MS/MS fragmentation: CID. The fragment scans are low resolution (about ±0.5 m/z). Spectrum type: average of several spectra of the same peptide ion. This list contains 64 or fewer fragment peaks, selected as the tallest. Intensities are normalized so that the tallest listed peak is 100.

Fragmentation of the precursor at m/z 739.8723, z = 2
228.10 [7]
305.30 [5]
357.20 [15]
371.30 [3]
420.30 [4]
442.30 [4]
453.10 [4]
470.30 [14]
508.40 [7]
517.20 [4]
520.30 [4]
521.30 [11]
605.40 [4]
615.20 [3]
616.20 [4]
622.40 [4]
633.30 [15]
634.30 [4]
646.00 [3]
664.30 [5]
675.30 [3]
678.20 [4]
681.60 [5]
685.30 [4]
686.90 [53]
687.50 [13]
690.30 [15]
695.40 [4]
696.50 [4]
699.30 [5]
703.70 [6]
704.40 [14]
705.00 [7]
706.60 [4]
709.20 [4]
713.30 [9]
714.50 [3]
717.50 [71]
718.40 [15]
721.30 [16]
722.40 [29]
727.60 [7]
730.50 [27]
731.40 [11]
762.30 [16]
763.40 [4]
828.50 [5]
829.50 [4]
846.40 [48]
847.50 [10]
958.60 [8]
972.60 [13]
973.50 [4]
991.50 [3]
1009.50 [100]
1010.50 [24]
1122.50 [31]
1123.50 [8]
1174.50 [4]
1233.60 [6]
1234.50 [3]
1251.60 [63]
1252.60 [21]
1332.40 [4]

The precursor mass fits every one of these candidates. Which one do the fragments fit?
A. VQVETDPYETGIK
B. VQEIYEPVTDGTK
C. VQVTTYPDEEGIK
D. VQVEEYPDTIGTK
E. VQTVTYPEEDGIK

(B)
b and y ions matched to peaks: 4 for A, 17 for B, 4 for C, 8 for D and 4 for E.

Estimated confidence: 0.99
Ions assigned: y3 at 305.30 | y4 at 420.30 | y5 at 521.30 | y7 at 717.50 | y8 at 846.40 | y9 at 1009.50 | y10 at 1122.50 | y11 at 1251.60 | y12²⁺ at 690.30 | b2 at 228.10 | b3 at 357.20 | b4 at 470.30 | b5 at 633.30 | b6 at 762.30 | b8 at 958.60 | b10 at 1174.50 | y7-H2O at 699.30 | y8-H2O at 828.50 | y9-H2O at 991.50 | y11-H2O at 1233.60 | b4-NH3 at 453.10 | a4 at 442.30 | a5 at 605.40 | b5+i at 634.30 | y7+i at 718.40 | b6+i at 763.40 | y8+i at 847.50 | y9+i at 1010.50 | y10+i at 1123.50 | y11+i at 1252.60